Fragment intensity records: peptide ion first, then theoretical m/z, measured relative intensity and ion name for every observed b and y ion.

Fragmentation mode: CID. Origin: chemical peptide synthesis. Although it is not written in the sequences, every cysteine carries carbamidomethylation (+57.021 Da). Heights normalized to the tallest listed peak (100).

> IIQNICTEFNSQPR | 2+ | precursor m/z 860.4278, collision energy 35
272.172 21 y2
355.234 5 b3
400.230 10 y3
469.277 14 b4
487.262 17 y4
569.751 1 y9²⁺
582.361 34 b5
601.305 24 y5
742.392 9 b6
747.344 43 y12²⁺
748.374 34 y6
803.886 3 y13²⁺
843.439 14 b7
877.416 16 y7
972.482 13 b8
978.464 26 y8
1119.550 12 b9
1138.495 100 y9
1233.593 10 b10
1251.579 12 y10
1320.625 10 b11
1365.622 20 y11
1448.684 27 b12
1493.680 3 y12
1545.737 1 b13

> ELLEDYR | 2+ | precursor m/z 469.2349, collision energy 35
175.119 25 y1
243.134 44 b2
291.630 1 y4²⁺
338.182 85 y2
348.172 48 y5²⁺
356.218 13 b3
404.714 7 y6²⁺
453.209 85 y3
485.261 5 b4
582.252 100 y4
600.288 11 b5
695.336 22 y5
763.351 14 b6
808.420 5 y6

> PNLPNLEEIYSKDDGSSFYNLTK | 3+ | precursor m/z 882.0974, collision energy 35
248.160 1 y2
319.679 1 y5²⁺
325.187 5 b3
361.245 1 y3
393.213 1 y6²⁺
422.240 1 b4
475.287 1 y4
480.245 1 y8²⁺
508.756 1 y9²⁺
536.283 1 b5
566.269 1 y10²⁺
623.783 1 y11²⁺
638.351 2 y5
649.367 1 b6
687.830 3 y12²⁺
699.867 1 b12²⁺
731.346 3 y13²⁺
757.380 3 b13²⁺
778.409 2 b7
785.419 2 y6
812.878 5 y14²⁺
814.894 5 b14²⁺
843.404 1 b15²⁺
869.420 4 y15²⁺
872.451 3 y7
907.452 1 b8
933.941 4 y16²⁺
959.483 1 y8
998.463 6 y17²⁺
1016.505 7 y9
1020.536 2 b9
1055.005 2 y18²⁺
1085.502 1 b19²⁺
1112.026 4 y19²⁺
1131.532 4 y10
1142.524 1 b20²⁺
1160.553 100 y20²⁺
1183.599 1 b10
1199.066 1 b21²⁺
1217.095 25 y21²⁺
1246.559 6 y11
1249.590 1 b22²⁺
1270.631 1 b11
1274.116 9 y22²⁺
1374.654 1 y12
1398.726 1 b12
1461.686 1 y13
1513.753 1 b13
1624.749 1 y14
1628.780 1 b14
1737.833 1 y15
1866.876 1 y16
1995.918 1 y17

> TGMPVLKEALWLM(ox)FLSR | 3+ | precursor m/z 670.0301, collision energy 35
261.655 1 y4²⁺
262.151 10 y2
290.117 2 b3
335.173 1 y5²⁺
364.212 1 b7²⁺
375.235 4 y3
387.170 1 b4
391.715 6 y6²⁺
428.733 2 b8²⁺
464.252 2 b9²⁺
484.755 15 y7²⁺
520.794 6 b10²⁺
522.303 12 y4
541.297 6 y8²⁺
599.322 13 b6
613.834 21 b11²⁺
641.337 13 y10²⁺
669.339 1 y5
670.376 1 b12²⁺
705.384 3 y11²⁺
727.417 3 b7
743.893 10 b13²⁺
761.926 4 y12²⁺
782.423 16 y6
811.460 7 y13²⁺
817.428 19 b14²⁺
859.987 100 y14²⁺
873.970 35 b15²⁺
917.486 14 b16²⁺
925.507 4 y15²⁺
927.497 6 b9
954.018 2 y16²⁺
968.502 11 y7
1040.581 11 b10
1081.586 2 y8
1152.623 1 y9
1226.660 4 b11
1281.666 1 y10
1339.744 1 b12
1409.761 1 y11

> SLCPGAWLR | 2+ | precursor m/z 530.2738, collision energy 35
175.119 1 y1
201.123 6 b2
273.163 1 y4²⁺
288.203 3 y2
350.200 1 y6²⁺
361.154 26 b3
430.216 100 y7²⁺
458.207 1 b4
474.282 6 y3
486.758 1 y8²⁺
515.228 1 b5
545.319 1 y4
586.265 4 b6
602.341 1 y5
699.394 88 y6
772.345 2 b7
859.424 22 y7
885.429 2 b8
972.508 1 y8

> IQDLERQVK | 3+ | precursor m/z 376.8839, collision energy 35
147.113 2 y1
242.150 12 b2
246.181 1 y2
265.674 2 y4²⁺
330.195 1 y5²⁺
357.177 4 b3
386.737 12 y6²⁺
442.235 2 b7²⁺
444.251 100 y7²⁺
470.261 1 b4
491.769 1 b8²⁺
508.280 64 y8²⁺
530.341 1 y4
599.304 1 b5
659.383 1 y5
755.405 1 b6
772.468 1 y6
883.463 1 b7
887.495 1 y7

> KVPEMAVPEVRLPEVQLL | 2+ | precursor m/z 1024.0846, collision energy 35
325.223 1 b3
373.245 1 y3
454.266 1 b4
472.313 1 y4
491.257 1 b9²⁺
585.307 1 b5
598.356 1 y10²⁺
601.356 1 y5
646.882 1 y11²⁺
656.344 2 b6
675.384 1 b12²⁺
696.417 1 y12²⁺
698.408 4 y6
755.412 22 b7
788.432 9 b14²⁺
797.455 1 y14²⁺
811.492 2 y7
837.966 4 b15²⁺
852.465 1 b8
861.977 1 y15²⁺
901.995 11 b16²⁺
910.503 34 y16²⁺
958.537 17 b17²⁺
960.037 6 y17²⁺
967.594 8 y8
981.507 4 b9
1066.662 9 y9
1080.576 2 b10
1195.704 2 y10
1236.677 2 b11
1292.757 100 y11
1349.761 6 b12
1391.826 10 y12
1446.814 1 b13
1462.863 7 y13
1575.856 2 b14
1593.903 3 y14
1674.925 1 b15
1722.946 1 y15
1802.983 1 b16
1819.999 4 y16
1919.067 1 y17

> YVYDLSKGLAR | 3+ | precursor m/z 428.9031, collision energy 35
175.119 3 y1
180.124 1 y3²⁺
208.634 1 y4²⁺
246.156 1 y2
263.139 9 b2
272.682 1 y5²⁺
316.198 2 y6²⁺
359.240 2 y3
372.740 8 y7²⁺
416.262 6 y4
430.253 1 y8²⁺
435.224 1 b7²⁺
463.735 1 b8²⁺
511.785 100 y9²⁺
520.277 1 b9²⁺
541.229 2 b4
544.357 1 y5
561.319 13 y10²⁺
631.389 1 y6
654.313 1 b5
741.345 1 b6
744.473 1 y7
859.500 1 y8
869.440 1 b7
926.462 1 b8
1022.563 1 y9
1110.583 1 b10

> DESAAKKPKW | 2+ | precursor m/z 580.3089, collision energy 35
205.097 2 y1
245.077 11 b2
301.643 1 b6²⁺
332.109 5 b3
333.192 4 y2
343.721 1 y5²⁺
365.690 1 b7²⁺
379.240 3 y6²⁺
403.146 4 b4
414.217 1 b8²⁺
414.758 6 y7²⁺
430.245 18 y3
458.274 56 y8²⁺
474.183 8 b5
478.264 100 b9²⁺
522.795 40 y9²⁺
558.340 18 y4
602.278 1 b6
686.435 14 y5
730.373 15 b7
757.472 20 y6
827.426 2 b8
828.509 9 y7
915.541 10 y8
955.521 4 b9
1044.584 1 y9

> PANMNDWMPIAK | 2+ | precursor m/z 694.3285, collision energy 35
218.150 10 y2
283.140 24 b3
331.234 4 y3
373.207 3 y6²⁺
414.181 10 b4
428.287 100 y4
528.224 9 b5
553.262 33 y9²⁺
559.327 38 y5
610.284 15 y10²⁺
643.250 39 b6
645.802 10 y11²⁺
745.407 48 y6
829.330 10 b7
860.433 26 y7
960.370 36 b8
974.476 51 y8
1057.423 3 b9
1105.517 30 y9
1170.507 16 b10
1219.560 34 y10
1241.544 30 b11
1290.597 15 y11

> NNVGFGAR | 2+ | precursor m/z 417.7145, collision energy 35
175.119 2 y1
229.093 33 b2
246.156 1 y2
254.137 1 y5²⁺
303.178 14 y3
328.162 59 b3
360.693 3 y7²⁺
385.183 5 b4
450.246 9 y4
507.267 100 y5
532.251 4 b5
589.273 1 b6
606.336 43 y6
660.310 1 b7
720.379 1 y7

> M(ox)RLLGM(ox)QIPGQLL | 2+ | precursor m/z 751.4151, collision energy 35
245.186 1 y2
304.144 1 b2
373.245 1 y3
417.228 1 b3
430.266 1 y4
431.717 1 b7²⁺
488.259 1 b8²⁺
527.319 71 y5
530.312 4 b4
536.786 1 b9²⁺
565.296 1 b10²⁺
587.333 1 b5
629.326 26 b11²⁺
640.403 4 y6
677.897 4 y12²⁺
685.868 47 b12²⁺
734.369 2 b6
768.461 1 y7
862.427 3 b7
915.497 1 y8
972.518 3 y9
975.511 100 b8
1072.564 1 b9
1085.602 1 y10
1129.586 1 b10
1198.686 1 y11
1257.644 2 b11
1354.787 1 y12
1370.728 1 b12